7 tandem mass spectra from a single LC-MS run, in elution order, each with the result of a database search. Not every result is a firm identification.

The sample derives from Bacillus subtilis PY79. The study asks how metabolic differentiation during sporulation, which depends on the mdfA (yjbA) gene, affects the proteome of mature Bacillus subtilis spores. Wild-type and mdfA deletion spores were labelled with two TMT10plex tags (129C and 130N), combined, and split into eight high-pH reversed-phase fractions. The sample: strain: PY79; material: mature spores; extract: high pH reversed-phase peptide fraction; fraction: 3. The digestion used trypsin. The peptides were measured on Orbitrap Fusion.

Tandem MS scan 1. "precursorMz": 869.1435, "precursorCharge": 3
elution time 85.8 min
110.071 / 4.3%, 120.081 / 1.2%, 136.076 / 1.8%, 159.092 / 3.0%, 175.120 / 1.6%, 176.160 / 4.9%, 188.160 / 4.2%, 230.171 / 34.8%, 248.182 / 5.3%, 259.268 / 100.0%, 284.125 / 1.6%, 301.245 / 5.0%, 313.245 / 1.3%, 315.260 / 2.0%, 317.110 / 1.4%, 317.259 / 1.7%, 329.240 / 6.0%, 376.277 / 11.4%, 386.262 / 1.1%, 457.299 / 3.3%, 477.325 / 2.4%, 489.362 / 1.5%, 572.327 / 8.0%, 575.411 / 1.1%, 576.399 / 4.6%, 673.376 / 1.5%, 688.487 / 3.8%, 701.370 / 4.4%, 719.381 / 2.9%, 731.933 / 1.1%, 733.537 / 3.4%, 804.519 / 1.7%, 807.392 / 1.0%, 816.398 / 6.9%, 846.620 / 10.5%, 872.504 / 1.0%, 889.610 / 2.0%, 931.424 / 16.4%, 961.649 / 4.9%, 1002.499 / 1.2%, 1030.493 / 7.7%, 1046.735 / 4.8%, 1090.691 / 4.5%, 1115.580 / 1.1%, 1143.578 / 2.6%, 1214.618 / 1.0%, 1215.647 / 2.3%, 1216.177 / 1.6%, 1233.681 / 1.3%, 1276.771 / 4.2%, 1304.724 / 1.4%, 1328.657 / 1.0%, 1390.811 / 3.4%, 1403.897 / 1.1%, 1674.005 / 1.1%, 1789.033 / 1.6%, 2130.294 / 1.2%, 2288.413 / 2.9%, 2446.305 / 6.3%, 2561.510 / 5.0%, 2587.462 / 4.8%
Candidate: (tmt)-VQDEN(deam)DVLANWEDIK(tmt)K(tmt) isolated at M+1
Est. probability: 90%
Marked peaks: 376.277 = y_1, 733.537 = y_2, 846.620 = y_3, 961.649 = y_4, 1090.691 = y_5, 1276.771 = y_6, 1390.811 = y_7, 1674.005 = y_10, 1789.033 = y_11, 329.240 = b_1, 457.299 = b_2, 572.327 = b_3, 701.370 = b_4, 816.398 = b_5, 931.424 = b_6, 1030.493 = b_7, 1143.578 = b_8, 1214.618 = b_9, 1328.657 = b_10, 301.245 = a_1, 673.376 = a_4, 1002.499 = a_7, 1115.580 = a_8, 159.092 = immonium W, 230.171 = intact tag

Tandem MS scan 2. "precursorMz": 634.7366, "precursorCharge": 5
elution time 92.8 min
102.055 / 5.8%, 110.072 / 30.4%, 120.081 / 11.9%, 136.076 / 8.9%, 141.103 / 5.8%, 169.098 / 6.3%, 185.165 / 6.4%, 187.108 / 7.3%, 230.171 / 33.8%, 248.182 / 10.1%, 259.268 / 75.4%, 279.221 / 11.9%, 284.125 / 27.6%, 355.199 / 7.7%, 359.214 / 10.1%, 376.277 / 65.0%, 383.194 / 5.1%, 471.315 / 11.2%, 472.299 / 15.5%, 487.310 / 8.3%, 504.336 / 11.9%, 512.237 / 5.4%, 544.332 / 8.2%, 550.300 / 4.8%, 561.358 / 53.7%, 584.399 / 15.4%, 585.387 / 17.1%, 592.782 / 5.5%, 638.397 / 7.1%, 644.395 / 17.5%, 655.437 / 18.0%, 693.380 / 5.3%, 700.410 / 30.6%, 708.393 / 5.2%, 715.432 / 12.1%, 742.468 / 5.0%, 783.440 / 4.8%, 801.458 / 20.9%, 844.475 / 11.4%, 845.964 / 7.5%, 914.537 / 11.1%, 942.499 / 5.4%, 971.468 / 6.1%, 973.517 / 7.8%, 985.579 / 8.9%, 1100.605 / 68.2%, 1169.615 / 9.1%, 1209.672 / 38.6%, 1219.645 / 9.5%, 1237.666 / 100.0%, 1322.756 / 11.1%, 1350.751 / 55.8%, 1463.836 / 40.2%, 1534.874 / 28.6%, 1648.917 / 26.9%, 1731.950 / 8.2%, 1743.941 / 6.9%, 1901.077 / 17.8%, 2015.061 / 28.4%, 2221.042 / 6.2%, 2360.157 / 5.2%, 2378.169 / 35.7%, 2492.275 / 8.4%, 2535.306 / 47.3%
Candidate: (tmt)-ELLN(deam)TLADHLLANTPADVEEAM(ox)GQK(tmt) isolated at M+1
Est. probability: 90%
Marked peaks: 376.277 = y_1, 504.336 = y_2, 561.358 = y_3, 708.393 = y_4, 359.214 = b_1, 472.299 = b_2, 585.387 = b_3, 700.410 = b_4, 801.458 = b_5, 914.537 = b_6, 985.579 = b_7, 1100.605 = b_8, 1237.666 = b_9, 1350.751 = b_10, 1463.836 = b_11, 1534.874 = b_12, 1648.917 = b_13, 487.310 = y_2-NH3, 544.332 = y_3-NH3, 644.395 = y_4-CH4SO, 715.432 = y_5-CH4SO, 844.475 = y_6-CH4SO, 973.517 = y_7-CH4SO, 1731.950 = b_14-H2O, 2015.061 = b_17-H2O, 1209.672 = a_9, 1322.756 = a_10, 141.103 = int. PA-CO, 169.098 = int. PA, 284.125 = int. PAD, 383.194 = int. PADV, 512.237 = int. PADVE, 102.055 = immonium E, 110.072 = immonium H, 230.171 = intact tag

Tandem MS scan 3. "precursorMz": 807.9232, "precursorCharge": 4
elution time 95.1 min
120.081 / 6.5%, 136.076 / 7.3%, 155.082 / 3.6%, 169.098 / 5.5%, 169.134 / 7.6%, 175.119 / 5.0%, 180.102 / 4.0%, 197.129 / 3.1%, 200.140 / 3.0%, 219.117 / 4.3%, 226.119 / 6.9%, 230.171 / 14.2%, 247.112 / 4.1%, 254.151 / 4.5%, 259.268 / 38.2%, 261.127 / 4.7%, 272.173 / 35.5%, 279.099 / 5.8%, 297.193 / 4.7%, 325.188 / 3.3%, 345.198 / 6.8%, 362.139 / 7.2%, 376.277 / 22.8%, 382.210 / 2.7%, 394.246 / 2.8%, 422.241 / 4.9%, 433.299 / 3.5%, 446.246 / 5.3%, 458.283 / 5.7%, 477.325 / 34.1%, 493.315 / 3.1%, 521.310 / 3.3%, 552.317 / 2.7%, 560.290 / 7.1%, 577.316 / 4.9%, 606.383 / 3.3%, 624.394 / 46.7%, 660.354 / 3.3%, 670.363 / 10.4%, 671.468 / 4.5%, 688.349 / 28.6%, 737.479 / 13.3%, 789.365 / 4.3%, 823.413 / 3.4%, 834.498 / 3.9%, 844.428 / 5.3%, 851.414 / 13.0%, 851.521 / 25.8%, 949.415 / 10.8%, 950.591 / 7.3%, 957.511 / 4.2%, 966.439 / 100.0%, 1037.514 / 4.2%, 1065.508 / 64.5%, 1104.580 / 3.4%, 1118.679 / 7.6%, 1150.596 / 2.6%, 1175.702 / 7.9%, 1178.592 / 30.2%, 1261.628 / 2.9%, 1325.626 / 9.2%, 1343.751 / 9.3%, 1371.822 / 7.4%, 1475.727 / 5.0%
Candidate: (tmt)-SENQYDVIM(ox)VDSTEPVGPAVNLFTK(tmt) isolated at M+1
Est. probability: 99%
Marked peaks: 376.277 = y_1, 477.325 = y_2, 624.394 = y_3, 737.479 = y_4, 851.521 = y_5, 950.591 = y_6, 1118.679 = y_8, 1175.702 = y_9, 1371.822 = y_11, 446.246 = b_2, 560.290 = b_3, 688.349 = b_4, 851.414 = b_5, 966.439 = b_6, 1065.508 = b_7, 1178.592 = b_8, 1325.626 = b_9, 606.383 = y_3-H2O, 834.498 = y_5-NH3, 949.415 = b_6-NH3, 1261.628 = b_9-CH4SO, 1475.727 = b_11-CH4SO, 660.354 = a_4, 823.413 = a_5, 1037.514 = a_7, 1150.596 = a_8, 155.082 = int. GP, 169.098 = int. PA, 169.134 = int. PV-CO, 197.129 = int. PV, 219.117 = int. M(ox)V-CO, 226.119 = int. GPA, 247.112 = int. M(ox)V, 254.151 = int. PVG, 261.127 = int. IM(ox), 279.099 = int. YD, 325.188 = int. VGPA, 362.139 = int. M(ox)VD, 382.210 = int. PAVN, 422.241 = int. PVGPA, 521.310 = int. PVGPAV, 120.081 = immonium F, 136.076 = immonium Y, 230.171 = intact tag

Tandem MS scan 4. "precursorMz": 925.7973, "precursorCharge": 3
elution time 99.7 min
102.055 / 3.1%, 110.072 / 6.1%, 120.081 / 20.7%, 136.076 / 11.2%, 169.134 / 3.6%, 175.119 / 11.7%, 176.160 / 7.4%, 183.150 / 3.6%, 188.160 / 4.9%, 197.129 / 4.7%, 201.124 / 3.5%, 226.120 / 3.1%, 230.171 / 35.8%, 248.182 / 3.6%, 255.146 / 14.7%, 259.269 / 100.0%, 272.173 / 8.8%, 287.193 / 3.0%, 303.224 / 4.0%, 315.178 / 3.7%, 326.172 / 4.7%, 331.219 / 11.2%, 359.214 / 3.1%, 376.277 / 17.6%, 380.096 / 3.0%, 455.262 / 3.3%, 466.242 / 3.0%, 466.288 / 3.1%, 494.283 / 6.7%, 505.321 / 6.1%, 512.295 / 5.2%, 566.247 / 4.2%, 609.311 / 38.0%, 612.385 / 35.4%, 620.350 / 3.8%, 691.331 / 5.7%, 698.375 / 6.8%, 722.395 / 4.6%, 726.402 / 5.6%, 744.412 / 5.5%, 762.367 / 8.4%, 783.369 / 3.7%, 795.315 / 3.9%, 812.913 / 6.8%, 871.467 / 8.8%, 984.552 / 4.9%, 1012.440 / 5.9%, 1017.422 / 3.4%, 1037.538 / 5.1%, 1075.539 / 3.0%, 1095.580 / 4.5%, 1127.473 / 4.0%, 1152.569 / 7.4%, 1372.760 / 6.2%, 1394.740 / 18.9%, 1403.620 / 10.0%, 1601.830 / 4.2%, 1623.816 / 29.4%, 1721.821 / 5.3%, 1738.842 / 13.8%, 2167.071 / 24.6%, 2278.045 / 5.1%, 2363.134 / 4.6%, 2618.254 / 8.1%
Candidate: (tmt)-TYNLSLDNGGDFIQIGSDGGLLPR with an aluminium ion in place of three protons (+23.958 Da); the site is not settled
Est. probability: 40%
Marked peaks: 175.119 = y_1, 272.173 = y_2, 612.385 = y_6, 871.467 = y_9, 984.552 = y_10, 1372.760 = y_13, 1601.830 = y_16, 331.219 = b_1, 494.283 = b_2, 1403.620 = b_11, 2278.045 = b_20, 255.146 = y_2-NH3, 1095.580 = y_11-NH3, 1075.539 = y_21-H2O++, 303.224 = a_1, 466.288 = a_2, 120.081 = immonium F, 136.076 = immonium Y, 230.171 = intact tag

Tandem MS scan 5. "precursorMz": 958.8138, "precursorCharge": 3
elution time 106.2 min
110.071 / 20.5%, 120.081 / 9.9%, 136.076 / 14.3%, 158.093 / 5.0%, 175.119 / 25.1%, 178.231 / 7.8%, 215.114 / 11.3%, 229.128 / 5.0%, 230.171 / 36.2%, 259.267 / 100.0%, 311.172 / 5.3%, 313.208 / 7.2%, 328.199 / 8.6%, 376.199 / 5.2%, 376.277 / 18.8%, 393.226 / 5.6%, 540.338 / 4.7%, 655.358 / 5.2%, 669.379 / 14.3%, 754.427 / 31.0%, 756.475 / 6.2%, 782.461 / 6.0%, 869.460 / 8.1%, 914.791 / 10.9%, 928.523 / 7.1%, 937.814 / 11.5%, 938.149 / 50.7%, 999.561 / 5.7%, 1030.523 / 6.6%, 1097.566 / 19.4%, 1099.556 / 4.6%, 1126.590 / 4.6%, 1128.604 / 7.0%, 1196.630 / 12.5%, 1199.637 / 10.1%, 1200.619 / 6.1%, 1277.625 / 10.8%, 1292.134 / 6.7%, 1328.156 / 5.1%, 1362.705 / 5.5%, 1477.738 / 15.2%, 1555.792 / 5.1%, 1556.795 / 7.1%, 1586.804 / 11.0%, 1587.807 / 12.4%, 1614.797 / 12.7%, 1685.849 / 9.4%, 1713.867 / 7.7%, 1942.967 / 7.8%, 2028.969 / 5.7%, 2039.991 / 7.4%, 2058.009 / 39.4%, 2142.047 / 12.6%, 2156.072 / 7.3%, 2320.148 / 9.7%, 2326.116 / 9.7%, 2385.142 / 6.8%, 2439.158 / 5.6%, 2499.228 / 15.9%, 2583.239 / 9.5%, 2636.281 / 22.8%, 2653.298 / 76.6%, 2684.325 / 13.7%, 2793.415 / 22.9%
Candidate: (tmt)-M(ox)LNELSQEELSHVVEDVYVFAR and a sodium ion in place of a proton (+21.982 Da), position not fixed by the fragments
Est. probability: 40%
Marked peaks: 175.119 = y_1, 393.226 = y_3, 655.358 = y_5, 754.427 = y_6, 869.460 = y_7, 1097.566 = y_9, 1196.630 = y_10, 2028.969 = y_17, 2142.047 = y_18, 2385.142 = y_20, 158.093 = y_1-NH3, 229.128 = y_2-NH3, 376.199 = y_3-NH3, 540.338 = b_3-CH4SO, 669.379 = b_4-CH4SO, 782.461 = b_5-CH4SO, 1277.625 = b_9-CH4SO, 1477.738 = b_11-CH4SO, 1614.797 = b_12-CH4SO, 1713.867 = b_13-CH4SO, 2156.072 = b_17-CH4SO, 110.071 = immonium H, 120.081 = immonium F, 136.076 = immonium Y, 230.171 = intact tag

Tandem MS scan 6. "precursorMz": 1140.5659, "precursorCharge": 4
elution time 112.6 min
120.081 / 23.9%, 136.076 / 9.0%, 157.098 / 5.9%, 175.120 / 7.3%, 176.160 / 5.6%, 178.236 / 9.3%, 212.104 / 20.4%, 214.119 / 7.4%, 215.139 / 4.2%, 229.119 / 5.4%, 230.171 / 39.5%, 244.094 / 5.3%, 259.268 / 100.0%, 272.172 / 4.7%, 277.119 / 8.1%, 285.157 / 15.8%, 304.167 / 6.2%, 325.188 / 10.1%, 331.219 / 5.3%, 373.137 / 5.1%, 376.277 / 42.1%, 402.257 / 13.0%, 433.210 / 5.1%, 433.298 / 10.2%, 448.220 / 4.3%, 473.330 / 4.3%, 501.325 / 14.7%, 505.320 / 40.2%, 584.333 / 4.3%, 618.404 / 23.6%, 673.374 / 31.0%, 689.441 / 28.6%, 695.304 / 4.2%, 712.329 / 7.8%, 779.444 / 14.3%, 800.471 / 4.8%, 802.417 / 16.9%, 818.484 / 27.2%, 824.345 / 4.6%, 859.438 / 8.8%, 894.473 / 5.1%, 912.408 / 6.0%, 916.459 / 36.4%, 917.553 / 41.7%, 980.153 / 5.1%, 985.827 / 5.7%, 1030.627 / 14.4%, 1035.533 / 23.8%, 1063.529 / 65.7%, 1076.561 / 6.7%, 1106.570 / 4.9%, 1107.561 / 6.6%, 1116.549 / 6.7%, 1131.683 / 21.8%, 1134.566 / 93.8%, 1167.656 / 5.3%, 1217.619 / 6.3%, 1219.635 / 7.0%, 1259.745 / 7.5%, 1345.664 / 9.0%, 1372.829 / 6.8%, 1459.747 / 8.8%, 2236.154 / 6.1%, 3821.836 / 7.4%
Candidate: (tmt)-TTDVTGIIHLPEGVEM(ox)VMPGDN(deam)TEMNVELISTIAIEEGTR isolated at M+1
Est. probability: 15%
Competing matches: (tmt)-TTDVTGIIHLPEGVEM(ox)VMPGDNTEMN(deam)VELISTIAIEEGTR isolated at M+1 15%
Marked peaks (first sequence): 175.120 = y_1, 1076.561 = y_10, 331.219 = b_1, 1167.656 = b_9, 584.333 = b_9++, 230.171 = intact tag

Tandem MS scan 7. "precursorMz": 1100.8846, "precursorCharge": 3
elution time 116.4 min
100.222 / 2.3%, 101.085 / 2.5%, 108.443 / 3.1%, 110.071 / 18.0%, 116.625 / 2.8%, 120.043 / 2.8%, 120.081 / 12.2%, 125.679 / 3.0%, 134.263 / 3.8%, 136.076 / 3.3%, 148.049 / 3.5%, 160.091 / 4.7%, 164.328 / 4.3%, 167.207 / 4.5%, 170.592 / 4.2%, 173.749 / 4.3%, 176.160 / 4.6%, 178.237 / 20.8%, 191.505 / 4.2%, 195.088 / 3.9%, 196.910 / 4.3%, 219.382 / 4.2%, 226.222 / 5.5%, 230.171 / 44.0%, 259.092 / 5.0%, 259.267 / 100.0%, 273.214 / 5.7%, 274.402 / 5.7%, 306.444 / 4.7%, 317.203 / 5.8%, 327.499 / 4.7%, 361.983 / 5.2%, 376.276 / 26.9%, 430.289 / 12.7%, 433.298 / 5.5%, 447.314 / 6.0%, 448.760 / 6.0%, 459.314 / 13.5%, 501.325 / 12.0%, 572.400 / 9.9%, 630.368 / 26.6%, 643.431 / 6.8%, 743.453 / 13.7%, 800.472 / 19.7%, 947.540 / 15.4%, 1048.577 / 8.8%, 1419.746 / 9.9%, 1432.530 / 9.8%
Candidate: (tmt)-SLAEIGFTEEIEETGHTFEENAIM(ox)K(tmt) isolated at M+1
Est. probability: 85%
Marked peaks: 376.276 = y_1, 317.203 = b_1, 430.289 = b_2, 501.325 = b_3, 630.368 = b_4, 743.453 = b_5, 800.472 = b_6, 947.540 = b_7, 1419.746 = b_11, 459.314 = y_2-CH4SO, 572.400 = y_3-CH4SO, 643.431 = y_4-CH4SO, 110.071 = immonium H, 120.081 = immonium F, 230.171 = intact tag